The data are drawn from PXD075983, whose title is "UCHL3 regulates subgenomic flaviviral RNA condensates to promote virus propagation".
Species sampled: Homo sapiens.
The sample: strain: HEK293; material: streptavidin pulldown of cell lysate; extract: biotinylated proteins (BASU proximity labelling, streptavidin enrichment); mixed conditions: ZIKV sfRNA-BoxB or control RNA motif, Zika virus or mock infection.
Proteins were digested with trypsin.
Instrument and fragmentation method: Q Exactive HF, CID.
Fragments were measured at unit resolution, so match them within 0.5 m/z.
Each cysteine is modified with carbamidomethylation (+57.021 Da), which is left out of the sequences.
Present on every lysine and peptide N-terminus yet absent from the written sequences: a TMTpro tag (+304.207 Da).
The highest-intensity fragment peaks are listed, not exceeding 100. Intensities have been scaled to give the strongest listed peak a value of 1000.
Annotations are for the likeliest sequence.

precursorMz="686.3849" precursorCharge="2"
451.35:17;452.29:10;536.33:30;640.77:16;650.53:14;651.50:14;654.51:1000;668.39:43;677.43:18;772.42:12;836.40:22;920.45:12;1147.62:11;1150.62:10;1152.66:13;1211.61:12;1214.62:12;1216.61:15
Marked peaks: y4 at 536.33; b5 at 836.40
Peptide call: M(ox)AALEVYVR
Estimated probability: 80%
Other candidates: M(ox)ALSIVDFR (confidence 10%)
More than one peptide fits the precursor and some of the fragments.